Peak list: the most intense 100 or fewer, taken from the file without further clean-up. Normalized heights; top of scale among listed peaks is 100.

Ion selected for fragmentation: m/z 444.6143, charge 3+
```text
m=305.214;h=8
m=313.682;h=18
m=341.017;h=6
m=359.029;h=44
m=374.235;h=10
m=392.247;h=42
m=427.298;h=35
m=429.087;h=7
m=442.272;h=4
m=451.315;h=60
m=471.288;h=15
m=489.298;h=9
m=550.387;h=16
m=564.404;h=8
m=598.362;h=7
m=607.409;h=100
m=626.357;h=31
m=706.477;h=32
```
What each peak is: 451.315 = y1, 550.387 = y2, 607.409 = y3, 706.477 = y4, 392.247 = b1, 489.298 = b2, 626.357 = b3, 313.682 = b3++, 471.288 = b2-H2O, 598.362 = a3, 305.214 = tag ion
Proposed sequence: [+304.2071]-SPHVGVK[+304.2071], probability 0.99
Modified residues: a TMTpro tag on the N-terminus and a TMTpro tag on K7
Chemical formula: C48[13C]14H104N12[15N]4O15
Bond coverage: 6 of 6
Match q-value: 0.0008
Residues the ladder does not order: none

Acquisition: The sample was sourced from Homo sapiens. Conditions of this sample: run type: fraction series; extract: whole proteome (no phospho-enrichment); tmt channels: vehicle (DMSO) or ALK inhibitor (AL1), monoculture or coculture with fibroblasts, 4 replicates each; fraction: 18. Protein cleavage by trypsin. Acquisition instrument: Q Exactive.